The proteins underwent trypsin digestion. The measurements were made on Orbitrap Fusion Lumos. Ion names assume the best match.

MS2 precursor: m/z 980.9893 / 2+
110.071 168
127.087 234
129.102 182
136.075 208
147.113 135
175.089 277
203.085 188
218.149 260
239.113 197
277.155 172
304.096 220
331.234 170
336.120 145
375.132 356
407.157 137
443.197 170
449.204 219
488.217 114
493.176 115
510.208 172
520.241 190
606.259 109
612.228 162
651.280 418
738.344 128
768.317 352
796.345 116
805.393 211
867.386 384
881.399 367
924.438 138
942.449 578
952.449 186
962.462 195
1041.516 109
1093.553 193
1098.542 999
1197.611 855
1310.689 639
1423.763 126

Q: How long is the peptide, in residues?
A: Peptide length = 18 residues.

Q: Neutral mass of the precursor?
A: By the relation M = (m/z − 1.00728) × 2, M is 1959.964 Da.

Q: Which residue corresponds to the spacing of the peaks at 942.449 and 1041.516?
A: Here the gap is 99.067, a match for valine (V) with its residue mass of 99.068.

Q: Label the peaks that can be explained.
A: 147.113 [y1], 218.149 [y2], 331.234 [y3], 805.393 [y7], 942.449 [y8], 1041.516 [y9], 1098.542 [y10], 1197.611 [y11], 1310.689 [y12], 1423.763 [y13], 203.085 [b2], 375.132 [b4], 651.280 [b6], 129.102 [y1-H2O], 924.438 [y8-H2O], 175.089 [a2], 239.113 [int(HT)], 277.155 [int(YL)], 304.096 [int(MGD)], 336.120 [int(GDY)], 449.204 [int(GDYL)], 110.071 [imm H], 136.075 [imm Y]

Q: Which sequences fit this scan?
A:
1. AMGDYLIVGVHTDEEIAK | 99%